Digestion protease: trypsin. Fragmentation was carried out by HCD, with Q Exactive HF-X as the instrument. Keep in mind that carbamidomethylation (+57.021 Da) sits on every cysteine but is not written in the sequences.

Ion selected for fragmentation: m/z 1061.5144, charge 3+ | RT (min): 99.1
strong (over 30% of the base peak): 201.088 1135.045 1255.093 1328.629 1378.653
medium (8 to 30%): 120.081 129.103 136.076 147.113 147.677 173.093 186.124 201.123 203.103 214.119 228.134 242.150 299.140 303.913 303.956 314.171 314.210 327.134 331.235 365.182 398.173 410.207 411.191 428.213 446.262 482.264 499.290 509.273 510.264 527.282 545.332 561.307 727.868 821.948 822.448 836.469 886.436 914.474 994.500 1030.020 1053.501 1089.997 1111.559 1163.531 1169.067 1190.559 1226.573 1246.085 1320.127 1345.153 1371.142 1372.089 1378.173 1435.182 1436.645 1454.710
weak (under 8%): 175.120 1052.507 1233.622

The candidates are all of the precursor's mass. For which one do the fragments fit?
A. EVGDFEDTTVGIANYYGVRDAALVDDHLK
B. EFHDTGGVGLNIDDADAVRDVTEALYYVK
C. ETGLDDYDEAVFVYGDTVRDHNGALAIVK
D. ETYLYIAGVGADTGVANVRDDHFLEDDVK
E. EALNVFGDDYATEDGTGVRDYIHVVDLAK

Candidate E.

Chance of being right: 0.99
Fragment ions:
mz,ion
1328.629,y24++
1255.093,y23++
201.088,b2
527.282,b5
509.273,b5-H2O
228.134,int. LN
428.213,b4
1111.559,y20++
410.207,b4-H2O
510.264,b5-NH3
1320.127,y24-NH3++
201.123,y2-NH3
136.076,Imm-Y
1378.173,y25++
129.103,y1-H2O
1435.182,y26++
186.124,int. NV-CO
1030.020,y19++
331.235,y3
314.171,b3
1169.067,y21++
994.500,y18++
499.290,a5
446.262,y4
1226.573,y22++
173.093,a2
822.448,y15++ M+1
411.191,b4-NH3
545.332,y5
1246.085,y23-H2O++
214.119,int. NV
314.210,y3-NH3
147.113,y1
821.948,y15++
120.081,Imm-F